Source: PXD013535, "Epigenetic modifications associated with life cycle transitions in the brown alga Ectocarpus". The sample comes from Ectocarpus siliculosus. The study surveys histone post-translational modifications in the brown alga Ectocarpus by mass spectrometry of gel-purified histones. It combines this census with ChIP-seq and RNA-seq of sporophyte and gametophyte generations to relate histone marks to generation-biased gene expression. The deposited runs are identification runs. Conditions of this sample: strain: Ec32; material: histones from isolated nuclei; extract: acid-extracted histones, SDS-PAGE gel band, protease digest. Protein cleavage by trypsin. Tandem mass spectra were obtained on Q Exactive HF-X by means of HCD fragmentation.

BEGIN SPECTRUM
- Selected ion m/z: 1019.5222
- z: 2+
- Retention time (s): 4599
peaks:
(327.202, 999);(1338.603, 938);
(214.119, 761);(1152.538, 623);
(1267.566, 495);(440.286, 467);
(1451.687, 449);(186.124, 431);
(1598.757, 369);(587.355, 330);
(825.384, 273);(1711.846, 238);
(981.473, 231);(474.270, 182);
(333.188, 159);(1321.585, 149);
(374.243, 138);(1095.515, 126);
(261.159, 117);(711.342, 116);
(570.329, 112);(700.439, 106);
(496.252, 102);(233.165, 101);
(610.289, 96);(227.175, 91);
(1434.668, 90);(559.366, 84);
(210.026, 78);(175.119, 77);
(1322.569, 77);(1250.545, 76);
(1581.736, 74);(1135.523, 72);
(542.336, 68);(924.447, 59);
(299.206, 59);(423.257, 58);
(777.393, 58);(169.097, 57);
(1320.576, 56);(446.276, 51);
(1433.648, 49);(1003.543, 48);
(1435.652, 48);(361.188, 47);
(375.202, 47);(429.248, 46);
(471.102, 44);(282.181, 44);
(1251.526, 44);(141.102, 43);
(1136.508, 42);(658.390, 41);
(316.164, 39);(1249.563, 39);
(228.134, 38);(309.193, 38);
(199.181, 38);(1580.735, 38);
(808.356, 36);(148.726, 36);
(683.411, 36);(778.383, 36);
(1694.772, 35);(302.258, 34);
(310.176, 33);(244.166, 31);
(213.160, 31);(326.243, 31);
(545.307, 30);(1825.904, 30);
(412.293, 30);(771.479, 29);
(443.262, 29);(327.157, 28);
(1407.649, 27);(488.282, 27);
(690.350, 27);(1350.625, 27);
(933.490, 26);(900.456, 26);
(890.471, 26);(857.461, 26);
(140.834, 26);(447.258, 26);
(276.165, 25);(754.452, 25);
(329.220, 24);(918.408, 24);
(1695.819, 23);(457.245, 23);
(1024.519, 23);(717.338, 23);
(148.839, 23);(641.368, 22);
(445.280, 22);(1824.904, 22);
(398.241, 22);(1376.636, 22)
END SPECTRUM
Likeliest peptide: NVILFIADGNGVNTNYGTR - very high
Modified residues: none
Molecular formula: C89H140N26O29
Calculated mass: 2037.0280 Da
Precursor mass error: +0.9 ppm
Intensity explained: 81%
Bond coverage: 17 of 18
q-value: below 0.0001
Order taken from the database: N1-V2
Assignments:
175.119,y1
186.124,a2
199.181,internal IL-CO
213.160,internal VI
214.119,b2
227.175,internal IL
233.165,internal LF-CO
261.159,internal LF
276.165,y2
299.206,a3
309.193,b3-H2O
310.176,b3-NH3
316.164,y3-NH3
326.243,internal VIL
327.202,b3
333.188,y3
374.243,internal ILF
412.293,a4
423.257,b4-NH3
440.286,b4
445.280,internal LFIA
496.252,y4
570.329,b5-NH3
587.355,b5
610.289,y5
683.411,b6-NH3
700.439,b6
711.342,y6
717.338,y14-H2O++
754.452,b7-NH3
771.479,b7
808.356,y7-NH3
825.384,y7
924.447,y8
981.473,y9
1095.515,y10
1135.523,y11-NH3
1152.538,y11
1249.563,y12-H2O
1250.545,y12-NH3
1267.566,y12
1321.585,y13-NH3
1338.603,y13
1434.668,y14-NH3
1451.687,y14
1580.735,y15-H2O
1581.736,y15-NH3
1598.757,y15
1711.846,y16